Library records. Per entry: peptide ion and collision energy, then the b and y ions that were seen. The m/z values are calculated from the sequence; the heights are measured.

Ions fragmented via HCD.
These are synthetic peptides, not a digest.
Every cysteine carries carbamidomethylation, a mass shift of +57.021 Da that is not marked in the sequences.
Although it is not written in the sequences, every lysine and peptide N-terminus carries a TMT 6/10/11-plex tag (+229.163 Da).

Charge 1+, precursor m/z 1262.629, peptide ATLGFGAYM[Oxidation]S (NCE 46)
253.085	2	y2
301.207	100	b1
402.255	94	b2
515.339	32	b3
572.361	49	b4
719.429	12	b5
776.450	13	b6
847.488	2	b7

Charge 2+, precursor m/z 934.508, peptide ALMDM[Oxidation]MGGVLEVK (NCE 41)
301.207	93	b1
376.276	72	y1
414.291	69	b2
475.344	45	y2
545.332	24	b3
604.387	27	y3
660.359	100	b4
717.471	24	y4
807.394	5	b5
816.539	6	y5
873.561	8	y6
930.582	17	y7
938.435	1	b6
995.456	1	b7
1052.478	4	b8
1061.623	7	y8
1151.546	2	b9

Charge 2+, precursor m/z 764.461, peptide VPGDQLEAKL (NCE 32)
329.239	100	b1
489.360	5	y2
560.397	10	y3
598.340	13	b4
600.345	26	y9++
689.440	6	y4
698.914	8	b9++
726.398	1	b5
802.524	3	y5
839.482	1	b6
930.582	7	y6
968.525	2	b7
1045.609	1	y7
1102.631	1	y8
1199.683	40	y9

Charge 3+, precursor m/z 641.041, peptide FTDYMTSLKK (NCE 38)
367.270	11	y2++
376.276	59	y1
377.239	39	b1
423.812	10	y3++
467.328	21	y4++
478.286	15	b2
517.852	23	y5++
583.373	16	y6++
593.313	100	b3
664.904	86	y7++
722.418	17	y8++
733.534	16	y2
756.377	27	b4
772.942	54	y9++
773.423	43	b9++
846.618	6	y3
887.417	15	b5
933.650	13	y4
988.465	9	b6
1034.697	12	y5
1075.497	7	b7
1165.738	7	y6
1188.581	4	b8
1328.801	3	y7
1544.876	3	y9

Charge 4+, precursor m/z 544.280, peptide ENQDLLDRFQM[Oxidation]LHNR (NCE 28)
175.119	6	y1
213.614	6	y3++
270.156	1	y4++
289.162	7	y2
343.674	2	y5++
373.194	10	y8+++
411.537	1	y9+++
426.221	20	y3
449.231	11	y10+++
473.256	25	b2
486.926	37	y11+++
525.268	7	y12+++
539.305	14	y4
559.288	7	y8++
601.314	14	b3
607.322	4	b8++
616.801	50	y9++
673.343	100	y10++
680.857	4	b9++
686.340	2	y5
716.341	56	b4
729.885	31	y11++
744.886	8	b10++
787.399	18	y12++
818.404	5	b11++
829.425	11	b5
874.946	2	b12++
1057.536	1	b7

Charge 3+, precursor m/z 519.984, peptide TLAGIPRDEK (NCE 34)
331.218	15	b1
376.276	21	y1
437.253	29	y5++
444.302	15	b2
469.803	24	b7++
505.318	68	y2
515.339	13	b3
527.316	37	b8++
557.825	22	y8++
572.361	100	b4
591.838	11	b9++
614.367	44	y9++
620.345	27	y3
685.445	55	b5